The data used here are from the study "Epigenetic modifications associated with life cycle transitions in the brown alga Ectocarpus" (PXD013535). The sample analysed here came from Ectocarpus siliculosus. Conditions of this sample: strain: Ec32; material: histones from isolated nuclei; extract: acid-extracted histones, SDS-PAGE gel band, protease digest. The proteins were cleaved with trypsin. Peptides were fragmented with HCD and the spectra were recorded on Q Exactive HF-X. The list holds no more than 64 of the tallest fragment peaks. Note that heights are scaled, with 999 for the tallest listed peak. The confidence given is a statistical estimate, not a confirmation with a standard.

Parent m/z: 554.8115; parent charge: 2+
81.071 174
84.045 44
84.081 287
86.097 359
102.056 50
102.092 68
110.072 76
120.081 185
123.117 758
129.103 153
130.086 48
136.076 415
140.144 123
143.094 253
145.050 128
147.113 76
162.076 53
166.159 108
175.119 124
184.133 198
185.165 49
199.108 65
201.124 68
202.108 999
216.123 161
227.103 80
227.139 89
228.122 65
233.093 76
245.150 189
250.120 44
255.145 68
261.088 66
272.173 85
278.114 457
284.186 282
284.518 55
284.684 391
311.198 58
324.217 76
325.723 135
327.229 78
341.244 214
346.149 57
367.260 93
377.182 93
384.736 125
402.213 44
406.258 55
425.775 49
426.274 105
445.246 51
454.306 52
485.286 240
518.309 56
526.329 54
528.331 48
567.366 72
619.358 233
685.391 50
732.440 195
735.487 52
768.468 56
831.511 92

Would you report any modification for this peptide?
Modifications to report: none.

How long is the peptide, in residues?
Number of residues: 9.

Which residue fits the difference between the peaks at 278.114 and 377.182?
It works out to 99.068, which fits valine (V) (residue mass 99.068).

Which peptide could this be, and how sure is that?
YNVITFVPR
Confidence in the match: very strong, 99%
Alternative assignments: none close

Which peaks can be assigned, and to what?
b2 = 278.114 | imm Y = 136.076 | imm L/I = 86.097 | y5 = 619.358 | y6 = 732.440 | imm F = 120.081 | y1 = 175.119 | b3 = 377.182 | y7 = 831.511 | y2 = 272.173 | y2-NH3 = 255.145 | b2-NH3 = 261.088 | y4 = 518.309 | int. TFVP = 445.246 | a2 = 250.120

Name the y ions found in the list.
y1, y2, y4, y5, y6 and y7.